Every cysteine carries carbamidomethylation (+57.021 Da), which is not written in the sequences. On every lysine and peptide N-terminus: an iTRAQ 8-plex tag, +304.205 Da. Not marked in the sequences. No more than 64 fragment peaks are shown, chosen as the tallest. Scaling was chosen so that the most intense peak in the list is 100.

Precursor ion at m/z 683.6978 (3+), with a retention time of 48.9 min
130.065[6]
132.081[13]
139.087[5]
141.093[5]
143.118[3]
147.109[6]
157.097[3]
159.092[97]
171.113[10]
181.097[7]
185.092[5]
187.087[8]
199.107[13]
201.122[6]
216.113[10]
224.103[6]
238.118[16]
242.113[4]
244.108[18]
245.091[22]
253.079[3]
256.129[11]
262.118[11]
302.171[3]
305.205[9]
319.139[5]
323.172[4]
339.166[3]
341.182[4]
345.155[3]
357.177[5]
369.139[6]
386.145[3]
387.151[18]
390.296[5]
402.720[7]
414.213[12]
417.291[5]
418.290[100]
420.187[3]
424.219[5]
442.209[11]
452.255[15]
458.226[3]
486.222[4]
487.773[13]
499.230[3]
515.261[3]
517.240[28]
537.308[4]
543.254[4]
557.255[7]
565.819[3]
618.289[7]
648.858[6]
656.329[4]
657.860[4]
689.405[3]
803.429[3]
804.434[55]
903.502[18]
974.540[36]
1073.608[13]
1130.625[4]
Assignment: LPSSDVAVGTTVTPTGWG [0.99]
Modified residues: only the fixed ones
Elemental formula: C84[13C]7H145N22[15N]O30
Monoisotopic mass: 2048.0733 Da
Mass error: -0.8 ppm
Observed mass: 2048.072 Da
Interpreted peaks: 418.290 is b1 | 159.092 is imm. W | 804.434 is b5 | 974.540 is b7 | 517.240 is y5 | 387.151 is int(PSSD) | 903.502 is b6 | 244.108 is y2-H2O | 238.118 is int(PTG-H2O) | 1073.608 is b8 | 199.107 is int(TP) | 442.209 is int(PTGW) | 256.129 is int(PTG) | 262.118 is y2 | 171.113 is int(VA) | 618.289 is y6 | 181.097 is int(TP-H2O) | 557.255 is int(PSSDVA) | 201.122 is int(TV) | 390.296 is a1 | 319.139 is y3 | 185.092 is int(PS) | 357.177 is int(TPTG) | 1130.625 is b9 | 157.097 is int(VG) | 143.118 is int(VA-CO) | 345.155 is int(TGW) | 689.405 is b4 | 302.171 is int(TTV) | 499.230 is y5-H2O | 420.187 is y4

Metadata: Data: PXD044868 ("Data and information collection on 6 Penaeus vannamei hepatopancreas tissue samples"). Biological source: Penaeus vannamei. Experimental condition: material: hepatopancreas; treatment: white spot syndrome virus infection; time: 12 h post infection. For digestion, trypsin was used. Analysis was carried out on Q Exactive HF.